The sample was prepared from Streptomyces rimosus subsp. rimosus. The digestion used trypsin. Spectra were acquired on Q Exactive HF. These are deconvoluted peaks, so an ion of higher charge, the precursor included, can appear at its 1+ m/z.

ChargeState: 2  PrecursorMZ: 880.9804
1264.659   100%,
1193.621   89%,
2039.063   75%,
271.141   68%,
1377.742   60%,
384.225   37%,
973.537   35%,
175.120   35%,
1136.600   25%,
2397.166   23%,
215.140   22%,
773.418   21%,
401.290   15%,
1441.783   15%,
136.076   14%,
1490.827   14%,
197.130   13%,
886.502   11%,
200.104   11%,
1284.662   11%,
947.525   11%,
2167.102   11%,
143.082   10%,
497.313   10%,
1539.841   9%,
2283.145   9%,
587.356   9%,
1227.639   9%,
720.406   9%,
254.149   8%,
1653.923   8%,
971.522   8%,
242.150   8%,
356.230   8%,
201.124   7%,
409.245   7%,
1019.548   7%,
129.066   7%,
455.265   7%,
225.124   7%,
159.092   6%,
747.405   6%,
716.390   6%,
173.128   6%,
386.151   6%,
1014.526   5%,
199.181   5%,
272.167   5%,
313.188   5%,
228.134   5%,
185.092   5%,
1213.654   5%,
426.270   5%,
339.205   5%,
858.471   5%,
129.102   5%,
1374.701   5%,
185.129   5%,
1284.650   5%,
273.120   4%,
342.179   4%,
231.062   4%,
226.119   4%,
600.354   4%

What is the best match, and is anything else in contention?
AAQIIAGYSLGEADILR, probability 0.99

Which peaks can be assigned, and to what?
{"AG internal": 129.066, "Imm-Y": 136.076, "b2": 143.082, "SL-CO internal": 173.128, "y1": 175.120, "IA internal": 185.129, "AQ internal": 200.104, "SL internal": 201.124, "QI internal": 242.150, "b3": 271.141, "AQI internal": 313.188, "a4": 356.230, "b4": 384.225, "y3": 401.290, "AQII internal": 426.270, "b5": 497.313, "y5": 587.356, "y6": 716.390, "y7": 773.418, "y8": 886.502, "b10-NH3": 971.522, "y9": 973.537, "y10": 1136.600, "y11": 1193.621, "b13-H2O": 1227.639, "y12": 1264.659, "y13": 1377.742, "y14": 1490.827}